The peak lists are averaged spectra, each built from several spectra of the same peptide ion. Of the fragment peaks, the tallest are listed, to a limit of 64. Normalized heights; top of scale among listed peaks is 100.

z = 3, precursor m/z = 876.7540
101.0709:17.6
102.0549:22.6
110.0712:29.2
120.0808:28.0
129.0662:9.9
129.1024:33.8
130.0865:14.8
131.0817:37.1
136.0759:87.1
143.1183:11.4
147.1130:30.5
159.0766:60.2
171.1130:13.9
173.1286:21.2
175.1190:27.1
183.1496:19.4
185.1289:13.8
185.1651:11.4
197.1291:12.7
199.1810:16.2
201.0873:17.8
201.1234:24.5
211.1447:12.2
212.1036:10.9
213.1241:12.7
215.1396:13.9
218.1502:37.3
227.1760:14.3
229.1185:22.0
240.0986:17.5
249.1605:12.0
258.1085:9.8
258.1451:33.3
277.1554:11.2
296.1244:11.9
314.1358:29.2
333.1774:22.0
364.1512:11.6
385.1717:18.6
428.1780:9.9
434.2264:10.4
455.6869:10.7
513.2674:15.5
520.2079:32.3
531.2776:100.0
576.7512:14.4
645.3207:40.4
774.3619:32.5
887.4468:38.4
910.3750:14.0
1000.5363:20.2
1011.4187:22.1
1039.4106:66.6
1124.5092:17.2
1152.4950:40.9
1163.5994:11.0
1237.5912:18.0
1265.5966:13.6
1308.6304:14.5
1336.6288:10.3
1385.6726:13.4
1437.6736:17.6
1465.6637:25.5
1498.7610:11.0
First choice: SAVEQQMNELLAEYLLENPTDAK + a sodium ion in place of a proton (+21.982 Da) (site open)
Probability: 99%
From protein: DNA gyrase subunit B (gyrB, P0AES6); Protein's organism: Escherichia coli
Annotation:
101.0709:17.6 Imm-Q
102.0549:22.6 Imm-E
110.0712:29.2 unassigned
120.0808:28.0 unassigned
129.0662:9.9 unassigned
129.1024:33.8 y1-H2O
130.0865:14.8 y1-NH3
131.0817:37.1 a2
136.0759:87.1 Imm-Y
143.1183:11.4 int(AV-CO)
147.1130:30.5 y1
159.0766:60.2 b2
171.1130:13.9 int(AV)
173.1286:21.2 unassigned
175.1190:27.1 unassigned
183.1496:19.4 unassigned
185.1289:13.8 int(LA)
185.1651:11.4 unassigned
197.1291:12.7 unassigned
199.1810:16.2 int(LL-CO)
201.0873:17.8 int(AE)
201.1234:24.5 y2-NH3
211.1447:12.2 unassigned
212.1036:10.9 int(NP)
213.1241:12.7 unassigned
215.1396:13.9 unassigned
218.1502:37.3 y2
227.1760:14.3 int(LL)
229.1185:22.0 unassigned
240.0986:17.5 unassigned
249.1605:12.0 int(YL-CO)
258.1085:9.8 unassigned
258.1451:33.3 b3
277.1554:11.2 int(YL)
296.1244:11.9 int(PTD-H2O)
314.1358:29.2 int(PTD)
333.1774:22.0 y3
364.1512:11.6 int(AEY)
385.1717:18.6 int(PTDA)
428.1780:9.9 int(NPTD)
434.2264:10.4 y4
455.6869:10.7 unassigned
513.2674:15.5 y5-H2O
520.2079:32.3 b5-NH3
531.2776:100.0 y5
576.7512:14.4 unassigned
645.3207:40.4 y6
774.3619:32.5 y7
887.4468:38.4 y8
910.3750:14.0 b8
1000.5363:20.2 y9
1011.4187:22.1 a9
1039.4106:66.6 b9
1124.5092:17.2 a10
1152.4950:40.9 b10
1163.5994:11.0 y10
1237.5912:18.0 a11
1265.5966:13.6 b11
1308.6304:14.5 a12
1336.6288:10.3 b12
1385.6726:13.4 unassigned
1437.6736:17.6 a13
1465.6637:25.5 b13
1498.7610:11.0 unassigned

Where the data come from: Species sampled: Escherichia coli. Acquired with HCD fragmentation.